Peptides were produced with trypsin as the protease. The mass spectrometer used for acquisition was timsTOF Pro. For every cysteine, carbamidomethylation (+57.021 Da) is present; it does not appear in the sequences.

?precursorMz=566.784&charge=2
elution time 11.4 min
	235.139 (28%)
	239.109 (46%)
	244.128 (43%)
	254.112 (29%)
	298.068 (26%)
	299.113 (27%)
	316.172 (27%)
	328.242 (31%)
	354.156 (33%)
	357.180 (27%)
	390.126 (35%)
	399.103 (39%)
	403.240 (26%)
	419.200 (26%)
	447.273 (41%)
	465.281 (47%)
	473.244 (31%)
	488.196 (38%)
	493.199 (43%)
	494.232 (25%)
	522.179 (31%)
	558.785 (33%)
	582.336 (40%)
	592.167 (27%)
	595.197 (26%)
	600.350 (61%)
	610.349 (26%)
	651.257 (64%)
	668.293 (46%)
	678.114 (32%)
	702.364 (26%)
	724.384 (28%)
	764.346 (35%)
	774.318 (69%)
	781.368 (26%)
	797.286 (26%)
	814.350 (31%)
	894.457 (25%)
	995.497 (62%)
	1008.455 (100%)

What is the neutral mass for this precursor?
By the relation M = (m/z − 1.00728) × 2, M is 1131.553 Da.

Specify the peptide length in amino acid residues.
The peptide is 9 residues long.

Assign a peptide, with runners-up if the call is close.
1. HTLIYNEDK (99%)

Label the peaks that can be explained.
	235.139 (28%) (?)
	239.109 (46%) (b2)
	244.128 (43%) (y2-H2O)
	254.112 (29%) (?)
	298.068 (26%) (?)
	299.113 (27%) (?)
	316.172 (27%) (?)
	328.242 (31%) (?)
	354.156 (33%) (?)
	357.180 (27%) (?)
	390.126 (35%) (?)
	399.103 (39%) (?)
	403.240 (26%) (?)
	419.200 (26%) (?)
	447.273 (41%) (b4-H2O)
	465.281 (47%) (b4)
	473.244 (31%) (?)
	488.196 (38%) (y4-NH3)
	493.199 (43%) (?)
	494.232 (25%) (?)
	522.179 (31%) (YNED internal)
	558.785 (33%) (?)
	582.336 (40%) (?)
	592.167 (27%) (?)
	595.197 (26%) (?)
	600.350 (61%) (?)
	610.349 (26%) (?)
	651.257 (64%) (y5-NH3)
	668.293 (46%) (y5)
	678.114 (32%) (?)
	702.364 (26%) (?)
	724.384 (28%) (b6-H2O)
	764.346 (35%) (y6-NH3)
	774.318 (69%) (?)
	781.368 (26%) (y6)
	797.286 (26%) (?)
	814.350 (31%) (?)
	894.457 (25%) (y7)
	995.497 (62%) (y8)
	1008.455 (100%) (?)

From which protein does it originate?
Low density lipoprotein receptor b (A0A8K9UGK3, Oncorhynchus mykiss), residues 602 to 610; it is shared, with other genes numbering 23.

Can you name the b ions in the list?
b2 and b4.